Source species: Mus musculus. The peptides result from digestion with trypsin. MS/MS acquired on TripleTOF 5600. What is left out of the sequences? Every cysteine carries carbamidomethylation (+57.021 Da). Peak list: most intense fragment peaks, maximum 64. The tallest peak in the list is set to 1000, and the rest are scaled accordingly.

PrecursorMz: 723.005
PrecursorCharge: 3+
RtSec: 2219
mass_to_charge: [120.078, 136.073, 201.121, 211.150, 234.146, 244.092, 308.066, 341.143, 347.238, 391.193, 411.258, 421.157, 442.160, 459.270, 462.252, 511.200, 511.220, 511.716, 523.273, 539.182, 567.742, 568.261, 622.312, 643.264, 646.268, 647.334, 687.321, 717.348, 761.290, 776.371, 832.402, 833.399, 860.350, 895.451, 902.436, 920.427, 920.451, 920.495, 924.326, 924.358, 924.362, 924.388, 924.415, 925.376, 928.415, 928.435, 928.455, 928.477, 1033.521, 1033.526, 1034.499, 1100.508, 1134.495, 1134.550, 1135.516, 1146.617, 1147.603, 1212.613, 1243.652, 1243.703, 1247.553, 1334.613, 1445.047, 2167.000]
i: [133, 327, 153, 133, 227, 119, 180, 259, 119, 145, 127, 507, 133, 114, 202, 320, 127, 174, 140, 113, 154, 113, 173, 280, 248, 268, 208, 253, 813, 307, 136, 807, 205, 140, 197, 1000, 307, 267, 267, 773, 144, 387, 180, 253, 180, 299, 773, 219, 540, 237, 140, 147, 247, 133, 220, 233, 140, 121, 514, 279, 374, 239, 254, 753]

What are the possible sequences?
M[Oxidation]CLPQDYPILSGENADLSK
Confidence in the match: firm, 99%
Competing matches: none

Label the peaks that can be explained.
234.146	y2
462.252	y4
647.334	y6
776.371	y7
833.399	y8
920.427	y9
1033.521	y10
1243.652	y12
421.157	b3
646.268	b5
761.290	b6
924.358	b7
1134.495	b9
1334.613	b11
2167.000	p
201.121	LS internal
244.092	QD internal
341.143	PQD internal
411.258	PILS internal
136.073	imm(Y)